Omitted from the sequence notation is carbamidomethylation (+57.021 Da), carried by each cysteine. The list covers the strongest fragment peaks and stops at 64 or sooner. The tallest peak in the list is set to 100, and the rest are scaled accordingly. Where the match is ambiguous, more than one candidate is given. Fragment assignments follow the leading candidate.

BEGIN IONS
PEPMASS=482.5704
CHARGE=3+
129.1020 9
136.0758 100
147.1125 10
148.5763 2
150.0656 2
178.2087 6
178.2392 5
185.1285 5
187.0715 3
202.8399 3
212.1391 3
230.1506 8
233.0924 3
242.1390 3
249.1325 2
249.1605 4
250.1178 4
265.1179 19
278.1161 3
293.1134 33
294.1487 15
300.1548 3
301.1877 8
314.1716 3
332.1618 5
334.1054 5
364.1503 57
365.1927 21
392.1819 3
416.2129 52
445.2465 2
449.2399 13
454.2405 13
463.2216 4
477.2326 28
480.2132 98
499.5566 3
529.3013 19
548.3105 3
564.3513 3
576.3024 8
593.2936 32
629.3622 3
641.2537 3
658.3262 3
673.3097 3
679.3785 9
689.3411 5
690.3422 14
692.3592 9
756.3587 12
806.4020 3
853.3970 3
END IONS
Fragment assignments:
immonium Y 136.0758
y4 480.2132
b3 364.1503
y4-CH4SO 416.2129
b2 293.1134
y5 593.2936
b4 477.2326
a2 265.1179
y5-CH4SO 529.3013
y2 294.1487
b6 690.3422
a4 449.2399
y6 756.3587
y1 147.1125
y1-H2O 129.1020
y6-CH4SO 692.3592
y3-CH4SO 301.1877
y2-CH4SO 230.1506
b5 576.3024
internal-DAM(+15.99) 334.1054
internal-AL 185.1285
internal-YIDA 463.2216
internal-DA 187.0715
internal-EAL 314.1716
b6-NH3 673.3097
internal-IDA 300.1548
internal-YID 392.1819
b7 853.3970
y7-CH4SO 806.4020
a5 548.3105
Candidate: YEALVNYIDAM(+15.99)K
Confidence: almost certain, 99%
Monoisotopic mass: 1444.6908 Da; Share of listed intensity explained: 84%; Bonds covered: 9 of 11; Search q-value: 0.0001; Precursor neutral mass: 1444.689 Da; Residues whose order the peaks leave open: Y1-E2, D9-A10

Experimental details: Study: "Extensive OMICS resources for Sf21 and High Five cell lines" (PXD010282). Species listed for the study: Spodoptera frugiperda and Trichoplusia ni. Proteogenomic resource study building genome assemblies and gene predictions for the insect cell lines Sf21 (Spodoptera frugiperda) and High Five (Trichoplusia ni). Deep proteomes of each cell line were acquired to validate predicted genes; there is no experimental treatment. The sample: strain: High Five; material: cells; extract: tryptic peptides, high pH reversed-phase prefractionated; method: MaxQuant Andromeda peak list, HCD FTMS. The digest was prepared with trypsin. Charge deconvolution was applied to those fragments whose charge was readable.